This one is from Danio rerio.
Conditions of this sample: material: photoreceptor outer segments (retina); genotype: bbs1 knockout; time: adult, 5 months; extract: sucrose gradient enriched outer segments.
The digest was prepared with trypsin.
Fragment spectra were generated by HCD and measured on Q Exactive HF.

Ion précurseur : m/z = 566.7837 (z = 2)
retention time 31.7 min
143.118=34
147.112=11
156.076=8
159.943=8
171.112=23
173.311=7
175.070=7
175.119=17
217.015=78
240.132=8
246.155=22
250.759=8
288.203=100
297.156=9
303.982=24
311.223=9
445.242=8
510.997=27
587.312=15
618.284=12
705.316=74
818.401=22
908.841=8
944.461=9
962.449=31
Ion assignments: y6 = 705.316, a2 = 143.118, y9 = 962.449, b2 = 171.112, y7 = 818.401, y2 = 246.155, y1 = 175.119, y5 = 618.284, b4-H2O = 297.156
Likeliest peptide: GLGSISQEDAR
How sure: firm
Other possibilities: none
Mass error: +0.7 ppm | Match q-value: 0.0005 | Species: Danio rerio | Precursor neutral mass: 1131.553 Da | Order not shown by the fragments: G1-L2, G3-S4, Q7-D9